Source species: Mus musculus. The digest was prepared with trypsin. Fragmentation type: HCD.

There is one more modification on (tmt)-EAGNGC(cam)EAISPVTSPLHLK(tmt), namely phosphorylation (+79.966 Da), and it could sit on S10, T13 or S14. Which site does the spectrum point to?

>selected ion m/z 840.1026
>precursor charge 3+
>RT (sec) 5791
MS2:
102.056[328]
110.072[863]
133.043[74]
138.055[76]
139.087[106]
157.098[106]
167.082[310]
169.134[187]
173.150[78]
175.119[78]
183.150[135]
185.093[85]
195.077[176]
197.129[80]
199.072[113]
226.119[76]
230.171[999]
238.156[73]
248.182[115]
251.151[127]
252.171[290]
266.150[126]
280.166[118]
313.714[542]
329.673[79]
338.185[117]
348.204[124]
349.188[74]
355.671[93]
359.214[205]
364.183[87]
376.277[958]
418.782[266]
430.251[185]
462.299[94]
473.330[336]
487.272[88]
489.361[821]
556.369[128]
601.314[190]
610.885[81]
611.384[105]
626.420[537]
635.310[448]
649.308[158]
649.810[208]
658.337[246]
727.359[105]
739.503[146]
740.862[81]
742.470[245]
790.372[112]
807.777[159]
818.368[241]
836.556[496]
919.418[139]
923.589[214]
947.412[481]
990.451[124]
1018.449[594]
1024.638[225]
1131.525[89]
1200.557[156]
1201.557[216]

Looking at y(9) 2+ at 610.885 and y(7) at 1024.638, the match is with S10, not with T13. The evidence from y(6) 2+ at 462.299, y(6) at 923.589 and y(7) at 1024.638 fits S10 and not S14. The modification is placed on S10, which gives (tmt)-EAGNGC(cam)EAIS(ph)PVTSPLHLK(tmt).

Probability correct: 99%
Peak annotations:
y(1) 376.277
y(2) 489.361
y(3) 626.420
y(3) 2+ 313.714
y(4) 739.503
y(5) 836.556
y(5) 2+ 418.782
y(6) 923.589
y(6) 2+ 462.299
y(7) 1024.638
y(9) 2+ 610.885
b(1) 359.214
b(2) 430.251
b(3) 487.272
b(4) 601.314
b(5) 658.337
b(6) 818.368
b(7) 947.412
b(8) 1018.449
b(9) 1131.525
b(10)-H3PO4 1200.557
a(6) 790.372
a(7) 919.418
a(8) 990.451
internal-SP-CO 157.098
internal-SP-H2O 167.082
internal-PV-CO 169.134
internal-SP 185.093
internal-PV 197.129
internal-LH 251.151
internal-PLH 348.204
imm E 102.056
imm H 110.072
imm C(cam) 133.043
whole tag 230.171
y(9) 2+ 13C 611.384
b(10)-H3PO4 13C 1201.557